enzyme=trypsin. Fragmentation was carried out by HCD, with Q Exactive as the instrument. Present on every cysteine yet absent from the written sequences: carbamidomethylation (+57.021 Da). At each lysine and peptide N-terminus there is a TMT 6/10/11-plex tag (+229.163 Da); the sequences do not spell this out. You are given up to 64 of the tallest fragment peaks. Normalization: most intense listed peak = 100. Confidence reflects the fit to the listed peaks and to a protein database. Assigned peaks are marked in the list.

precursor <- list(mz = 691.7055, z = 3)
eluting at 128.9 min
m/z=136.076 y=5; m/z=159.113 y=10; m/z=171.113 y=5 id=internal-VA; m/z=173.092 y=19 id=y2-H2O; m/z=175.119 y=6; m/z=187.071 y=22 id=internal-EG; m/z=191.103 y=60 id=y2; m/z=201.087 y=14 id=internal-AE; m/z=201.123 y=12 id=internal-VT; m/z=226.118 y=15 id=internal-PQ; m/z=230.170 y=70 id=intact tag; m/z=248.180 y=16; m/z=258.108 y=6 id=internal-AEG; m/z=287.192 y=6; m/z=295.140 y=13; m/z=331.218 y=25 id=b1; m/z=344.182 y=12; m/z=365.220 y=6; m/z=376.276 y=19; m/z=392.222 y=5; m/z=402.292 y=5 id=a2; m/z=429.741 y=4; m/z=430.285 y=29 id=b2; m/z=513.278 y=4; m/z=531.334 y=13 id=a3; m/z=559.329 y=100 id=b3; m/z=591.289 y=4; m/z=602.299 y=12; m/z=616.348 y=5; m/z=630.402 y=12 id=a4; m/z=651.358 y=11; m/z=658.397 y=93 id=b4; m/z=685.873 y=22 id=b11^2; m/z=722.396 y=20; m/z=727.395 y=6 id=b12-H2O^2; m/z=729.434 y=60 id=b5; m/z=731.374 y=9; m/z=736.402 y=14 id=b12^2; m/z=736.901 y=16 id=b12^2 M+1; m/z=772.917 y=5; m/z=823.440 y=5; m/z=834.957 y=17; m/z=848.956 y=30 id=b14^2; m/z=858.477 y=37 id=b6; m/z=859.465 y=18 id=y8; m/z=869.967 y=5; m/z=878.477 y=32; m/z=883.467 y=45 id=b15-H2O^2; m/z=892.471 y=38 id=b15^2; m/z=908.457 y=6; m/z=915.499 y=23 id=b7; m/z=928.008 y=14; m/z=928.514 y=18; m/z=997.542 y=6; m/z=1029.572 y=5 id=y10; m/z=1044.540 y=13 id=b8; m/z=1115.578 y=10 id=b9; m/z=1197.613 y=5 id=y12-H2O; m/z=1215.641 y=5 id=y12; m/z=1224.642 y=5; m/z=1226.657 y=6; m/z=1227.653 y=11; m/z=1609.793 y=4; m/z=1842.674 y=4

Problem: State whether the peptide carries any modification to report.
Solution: No.

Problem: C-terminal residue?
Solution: A = alanine.

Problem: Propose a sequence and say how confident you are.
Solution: TVEVAEGEAVRTPQSVTA
Conf.: confident
Other candidates: n/a

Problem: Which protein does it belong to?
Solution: Protein LYRIC (MTDH, Q86UE4), residues 132 to 149.

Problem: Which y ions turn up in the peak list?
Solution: y2, y8, y10 and y12.